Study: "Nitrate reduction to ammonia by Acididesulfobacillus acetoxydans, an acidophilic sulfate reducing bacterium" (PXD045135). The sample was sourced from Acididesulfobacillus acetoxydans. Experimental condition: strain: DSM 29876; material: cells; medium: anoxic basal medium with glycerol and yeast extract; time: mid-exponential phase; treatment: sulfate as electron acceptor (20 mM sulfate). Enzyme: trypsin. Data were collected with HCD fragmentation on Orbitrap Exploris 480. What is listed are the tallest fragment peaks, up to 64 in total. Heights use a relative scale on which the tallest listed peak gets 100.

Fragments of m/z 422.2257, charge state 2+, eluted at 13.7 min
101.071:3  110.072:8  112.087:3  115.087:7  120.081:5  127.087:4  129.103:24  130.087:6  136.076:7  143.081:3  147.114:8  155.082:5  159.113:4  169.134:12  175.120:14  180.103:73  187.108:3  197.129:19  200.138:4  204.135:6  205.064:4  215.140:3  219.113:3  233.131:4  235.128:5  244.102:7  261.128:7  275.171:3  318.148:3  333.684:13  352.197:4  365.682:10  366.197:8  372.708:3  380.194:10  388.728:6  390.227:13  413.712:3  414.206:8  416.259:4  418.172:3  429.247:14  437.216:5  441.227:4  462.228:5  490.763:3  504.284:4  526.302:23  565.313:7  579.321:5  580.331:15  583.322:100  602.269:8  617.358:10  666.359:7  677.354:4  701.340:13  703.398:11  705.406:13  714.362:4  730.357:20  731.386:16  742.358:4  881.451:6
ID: LM[+15.9949]GPPGAGK
P(correct): 0.99
Alternative assignments: -
Error: +5.7 ppm; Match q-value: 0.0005; Protein: Adenylate kinase (adk, A0A8S0WEI5); Species: Acididesulfobacillus acetoxydans; Residues whose order the peaks leave open: P5-G6
Ion assignments: 147.11 (y1) | 204.14 (y2) | 275.17 (y3) | 429.25 (y5) | 526.30 (y6) | 583.32 (y7) | 730.36 (y8) | 365.68 (y8^2+) | 261.13 (b2) | 318.15 (b3) | 129.10 (y1-18) | 130.09 (y1-17) | 187.11 (y2-17) | 666.36 (y8-64) | 333.68 (y8-64^2+) | 197.13 (b2-64) | 233.13 (a2) | 390.23 (precursor-64^2+) | 413.71 (precursor-17^2+) | 380.19 (int PPGAG)